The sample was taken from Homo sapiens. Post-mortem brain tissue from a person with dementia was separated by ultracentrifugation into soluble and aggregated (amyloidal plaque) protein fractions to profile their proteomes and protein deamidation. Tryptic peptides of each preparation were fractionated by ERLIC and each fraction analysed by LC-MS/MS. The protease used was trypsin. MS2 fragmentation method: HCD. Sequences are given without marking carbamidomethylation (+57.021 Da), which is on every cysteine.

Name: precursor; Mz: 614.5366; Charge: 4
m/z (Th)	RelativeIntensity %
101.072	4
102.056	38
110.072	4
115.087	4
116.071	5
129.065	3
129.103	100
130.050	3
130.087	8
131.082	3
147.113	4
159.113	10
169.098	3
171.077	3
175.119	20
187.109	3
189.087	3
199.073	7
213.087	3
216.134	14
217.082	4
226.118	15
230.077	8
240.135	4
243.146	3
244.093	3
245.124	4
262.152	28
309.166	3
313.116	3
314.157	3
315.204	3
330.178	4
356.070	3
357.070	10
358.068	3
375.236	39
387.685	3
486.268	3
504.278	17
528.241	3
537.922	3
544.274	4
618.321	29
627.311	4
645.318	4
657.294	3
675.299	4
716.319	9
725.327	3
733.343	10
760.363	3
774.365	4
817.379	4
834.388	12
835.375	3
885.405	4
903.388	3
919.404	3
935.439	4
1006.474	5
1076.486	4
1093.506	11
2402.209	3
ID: VSKNDTEEESNKSATTDNEISR with an M+1 precursor
Match confidence: 0.90
Other candidates: n/a
PTMs: none; Formula: C96H160N30O45; Backbone bonds with an ion: 16 of 21; Species: Homo sapiens; Precursor neutral mass: 2454.117 Da (M+1 peak); Residues the ladder does not order: V1-S2, N4-D5, E9-K12
Interpreted peaks:
102.056,Imm-E
159.113,a2+
169.098,b2-H2O+
175.119,y1+
187.109,b2+
189.087,internal DT-CO
199.073,internal DT-H2O
216.134,internal SK
217.082,internal DT
230.077,internal ND
243.146,internal KN
244.093,internal NE
245.124,y2-NH3+
262.152,y2+
314.157,b6-H2O++
315.204,b3+
330.178,internal SKN
375.236,y3+
387.685,b7++
486.268,y4-H2O+
504.278,y4+
544.274,b5+
618.321,y5+
627.311,b6-H2O+
645.318,b6+
716.319,y6-NH3+
733.343,y6+
774.365,b7+
817.379,y7-NH3+
834.388,y7+
885.405,b8-H2O+
903.388,b8+
935.439,y8+
1006.474,y9+
1076.486,y10-NH3+
1093.506,y10+